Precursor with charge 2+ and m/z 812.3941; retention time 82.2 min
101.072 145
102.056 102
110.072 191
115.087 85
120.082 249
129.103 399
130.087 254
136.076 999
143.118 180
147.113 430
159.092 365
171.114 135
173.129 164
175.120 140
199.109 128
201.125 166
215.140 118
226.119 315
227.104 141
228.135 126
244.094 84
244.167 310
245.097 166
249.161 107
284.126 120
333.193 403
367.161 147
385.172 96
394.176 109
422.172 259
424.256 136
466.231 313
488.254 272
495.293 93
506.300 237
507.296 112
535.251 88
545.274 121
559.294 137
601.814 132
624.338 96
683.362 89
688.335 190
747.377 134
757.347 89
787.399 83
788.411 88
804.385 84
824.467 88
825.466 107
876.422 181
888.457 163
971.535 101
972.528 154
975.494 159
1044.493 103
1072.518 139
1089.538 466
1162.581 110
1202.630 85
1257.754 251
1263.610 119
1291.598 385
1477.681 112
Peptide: [Gln->pyro-Glu]-QFYINVEREEWK [0.99]
Calculated monoisotopic mass: 1622.7729 Da; Mass error: +0.5 ppm; Share of listed intensity explained: 53%; Cleavages seen: 7 of 11; Observed mass: 1622.774 Da; Order not shown by the fragments: Q1-Y3, R8-E10
Peaks accounted for:
imm Q: 101.072
imm E: 102.056
imm F: 120.082
y1-H2O: 129.103
y1-NH3: 130.087
imm Y: 136.076
y1: 147.113
imm W: 159.092
internal-IN: 228.135
y2: 333.193
a3: 394.176
b3: 422.172
y7(2+): 488.254
b4: 535.251
y8(2+): 545.274
y9(2+): 601.814
y5: 747.377
y6: 876.422
y7: 975.494
y8-NH3: 1072.518
y8: 1089.538
y9: 1202.630
a10: 1263.610
b10: 1291.598
b11: 1477.681
Probably co-isolated: KYTLPPGVDPTQVSSSLSPEGTLTVEAPM[Oxidation]PK [z=4] - y2 244.167, b4 506.300, y5 559.294, y6 688.335, y8 888.457

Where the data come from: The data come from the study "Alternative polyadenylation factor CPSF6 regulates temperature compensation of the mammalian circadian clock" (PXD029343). The biological material was derived from Homo sapiens. The study asks how knockdown of the polyadenylation factor CPSF6 alters temperature compensation of the circadian clock in human U-2 OS cells. Control (non-silencing shRNA) and CPSF6 knockdown cells were grown at 32, 37 and 39 °C in four replicates each. Proteomes were compared alongside 3′-end RNA-seq. Recorded for this sample: strain: U-2 OS; material: cells. Protein digestion was performed with trypsin. Acquired on Q Exactive HF with HCD.